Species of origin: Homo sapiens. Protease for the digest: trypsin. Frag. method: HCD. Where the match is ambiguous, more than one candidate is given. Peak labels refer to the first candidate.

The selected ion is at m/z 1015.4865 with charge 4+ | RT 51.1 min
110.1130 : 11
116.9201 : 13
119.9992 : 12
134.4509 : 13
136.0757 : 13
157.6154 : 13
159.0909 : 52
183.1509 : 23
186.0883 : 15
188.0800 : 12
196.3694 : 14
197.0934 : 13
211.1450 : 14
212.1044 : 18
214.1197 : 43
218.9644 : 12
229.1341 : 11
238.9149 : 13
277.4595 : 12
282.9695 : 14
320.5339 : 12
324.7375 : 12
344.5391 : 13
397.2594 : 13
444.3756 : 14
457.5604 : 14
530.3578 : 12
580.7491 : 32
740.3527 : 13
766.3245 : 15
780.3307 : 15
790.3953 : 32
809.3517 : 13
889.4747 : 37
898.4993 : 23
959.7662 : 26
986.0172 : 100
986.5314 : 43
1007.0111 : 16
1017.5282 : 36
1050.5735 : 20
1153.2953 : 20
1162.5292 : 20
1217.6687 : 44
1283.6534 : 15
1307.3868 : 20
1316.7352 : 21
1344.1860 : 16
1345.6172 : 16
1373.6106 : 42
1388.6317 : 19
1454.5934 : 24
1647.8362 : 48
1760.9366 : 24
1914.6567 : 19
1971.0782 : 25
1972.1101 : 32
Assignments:
m/z 397.2594: y3 +HLK
m/z 790.3953: y6 +FMD
m/z 889.4747: y7 +V
m/z 1017.5282: y8 +Q
m/z 1217.6687: y10 +SL
m/z 1316.7352: y11 +V
m/z 1647.8362: y14 +TDD
m/z 1760.9366: y15 +L
m/z 1971.0782: y17 +PI
m/z 986.0172: y17²⁺
m/z 214.1197: b2 +VN
m/z 1373.6106: b12
m/z 780.3307: b13²⁺ +W
m/z 197.0934: b2-NH3
m/z 136.0757: immonium Y
m/z 159.0909: immonium W
Proposed sequence: VNPSQTHNNM[Oxidation]YAWGQESGAPILTDDVSLQVFMDHLK
Estimated confidence: high, 90%
Calculated monoisotopic mass: 4057.8939 Da
Precursor error: +5.7 ppm
From protein: Protein transport protein Sec23A (SEC23A, Q15436)
Location: 722-757
Taxon: Homo sapiens
Order not fixed by the main ion series: V1-N2, P3-A12, G14-A19, P20-I21, T23-D25, S27-L28, F31-D33, H34-K36